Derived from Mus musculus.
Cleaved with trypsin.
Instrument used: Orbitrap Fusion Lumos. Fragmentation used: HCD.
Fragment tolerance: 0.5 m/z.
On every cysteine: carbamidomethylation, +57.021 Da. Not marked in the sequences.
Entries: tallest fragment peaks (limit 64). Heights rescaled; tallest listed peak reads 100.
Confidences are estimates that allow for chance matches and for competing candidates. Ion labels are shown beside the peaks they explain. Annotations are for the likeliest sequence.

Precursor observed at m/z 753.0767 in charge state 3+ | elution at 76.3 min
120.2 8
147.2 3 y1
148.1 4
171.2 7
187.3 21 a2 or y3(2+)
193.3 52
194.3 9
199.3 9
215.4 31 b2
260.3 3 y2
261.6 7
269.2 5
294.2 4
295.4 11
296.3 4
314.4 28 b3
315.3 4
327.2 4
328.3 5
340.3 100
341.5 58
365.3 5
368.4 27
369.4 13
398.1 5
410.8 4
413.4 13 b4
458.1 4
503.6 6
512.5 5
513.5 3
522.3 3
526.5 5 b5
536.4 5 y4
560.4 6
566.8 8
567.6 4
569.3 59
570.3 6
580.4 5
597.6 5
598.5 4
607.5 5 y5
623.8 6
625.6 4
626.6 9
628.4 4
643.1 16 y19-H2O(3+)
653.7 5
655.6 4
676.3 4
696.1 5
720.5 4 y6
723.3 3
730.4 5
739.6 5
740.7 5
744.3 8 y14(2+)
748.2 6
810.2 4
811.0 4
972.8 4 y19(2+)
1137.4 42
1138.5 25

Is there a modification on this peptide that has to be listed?
No modifications to list.

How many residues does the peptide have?
Residue count: 22.

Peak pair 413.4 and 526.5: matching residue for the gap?
Spacing 113.1 -> leucine or isoleucine (L/I), residue mass 113.1.

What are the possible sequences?
DVVVLTSGHTGGVAEDIAYILK, 0.99

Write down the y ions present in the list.
y1, y2, y4, y5, y6, y14 and y19.

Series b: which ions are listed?
b2, b3, b4 and b5.

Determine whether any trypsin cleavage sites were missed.
The peptide contains none.

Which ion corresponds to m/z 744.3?
The ion y14(2+) gives the peak at m/z 744.3; it corresponds to the last 14 residues (HTGGVAEDIAYILK), charge 2+.